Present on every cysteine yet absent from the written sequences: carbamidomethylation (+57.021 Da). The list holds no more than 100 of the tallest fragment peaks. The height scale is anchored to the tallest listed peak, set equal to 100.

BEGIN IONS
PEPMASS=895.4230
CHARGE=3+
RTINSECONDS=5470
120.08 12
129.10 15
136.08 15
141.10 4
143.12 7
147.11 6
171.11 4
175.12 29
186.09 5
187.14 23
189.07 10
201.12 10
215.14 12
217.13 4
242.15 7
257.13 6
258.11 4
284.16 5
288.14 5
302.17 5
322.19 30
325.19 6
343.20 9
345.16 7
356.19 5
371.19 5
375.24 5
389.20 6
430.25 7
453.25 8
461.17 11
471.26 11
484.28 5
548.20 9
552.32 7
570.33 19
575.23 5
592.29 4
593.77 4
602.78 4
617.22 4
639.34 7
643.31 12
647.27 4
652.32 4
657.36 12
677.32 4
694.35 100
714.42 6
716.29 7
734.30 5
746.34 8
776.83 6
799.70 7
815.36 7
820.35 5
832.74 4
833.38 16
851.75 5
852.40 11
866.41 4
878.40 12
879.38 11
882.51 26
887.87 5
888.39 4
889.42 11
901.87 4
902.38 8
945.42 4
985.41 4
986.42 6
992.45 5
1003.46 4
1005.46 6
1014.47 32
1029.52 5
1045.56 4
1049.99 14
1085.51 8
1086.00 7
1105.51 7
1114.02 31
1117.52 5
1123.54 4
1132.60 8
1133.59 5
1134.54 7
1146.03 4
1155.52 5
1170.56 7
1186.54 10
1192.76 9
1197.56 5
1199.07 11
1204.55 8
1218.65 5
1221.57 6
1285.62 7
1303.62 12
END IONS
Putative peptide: MGVGLGAAPGPGMAFAESYPAPIETVR with a calcium ion in place of two protons (+37.947 Da); the site is not settled
Assignment confidence: good
Organism: Dicentrarchus labrax; Precursor neutral mass: 2683.247 Da
Assigned peaks:
mz,ion
1014.47,y19^2+
1114.02,y22^2+
175.12,y1
882.51,y8
136.08,immonium Y
1049.99,y20^2+
120.08,immonium F
889.42,parent-H2O^3+
1199.07,y24^2+
189.07,b2
1132.60,y10
1085.51,y21^2+
242.15,internal-LGA
1170.56,y23^2+
345.16,b4
1105.51,y22-NH3^2+
1005.46,y19-H2O^2+
714.42,y6
851.75,y26^3+
288.14,b3
375.24,y3
832.74,y25^3+
1045.56,y9

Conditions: Sample origin: Dicentrarchus labrax. Sample details: material: blood serum. Protease used: trypsin. Instrument for these spectra: Orbitrap Exploris 480.